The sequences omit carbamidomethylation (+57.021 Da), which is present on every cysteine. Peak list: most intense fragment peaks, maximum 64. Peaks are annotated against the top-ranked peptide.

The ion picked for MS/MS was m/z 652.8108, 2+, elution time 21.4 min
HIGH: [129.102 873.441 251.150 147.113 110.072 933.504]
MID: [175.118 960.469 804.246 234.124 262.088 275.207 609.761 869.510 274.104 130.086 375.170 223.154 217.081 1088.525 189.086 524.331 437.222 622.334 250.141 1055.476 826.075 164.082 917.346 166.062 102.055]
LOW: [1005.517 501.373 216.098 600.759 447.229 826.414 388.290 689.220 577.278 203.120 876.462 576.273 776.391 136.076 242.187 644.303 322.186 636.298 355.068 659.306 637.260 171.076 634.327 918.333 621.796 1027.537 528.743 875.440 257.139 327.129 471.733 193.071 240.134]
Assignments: [(175.118, "y1 +R"), (447.229, "y4 +SAN"), (576.273, "y5 +E"), (776.391, "y7 +SI"), (873.441, "y8 +P"), (437.222, "y8 2+"), (960.469, "y9 +S"), (1088.525, "y11 +GA"), (217.081, "b2 +SE"), (274.104, "b3 +G"), (471.733, "y9-H2O 2+"), (327.129, "b4-H2O"), (189.086, "a2"), (644.303, "p-NH3 2+"), (216.098, "internal GAS"), (102.055, "Imm-E")]
Best hit: SEGASPSIESANR - confident
Modifications: none
Molecular formula: C51H85N17O23
Intensity explained: 26%
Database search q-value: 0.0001
Order not shown by the fragments: S1-E2, S7-I8, S10-N12

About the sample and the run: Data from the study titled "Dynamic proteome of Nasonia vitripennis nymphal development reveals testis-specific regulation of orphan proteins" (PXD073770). Species sampled: Nasonia vitripennis. The enzyme used for digestion was trypsin. The peptides were measured on Q Exactive HF.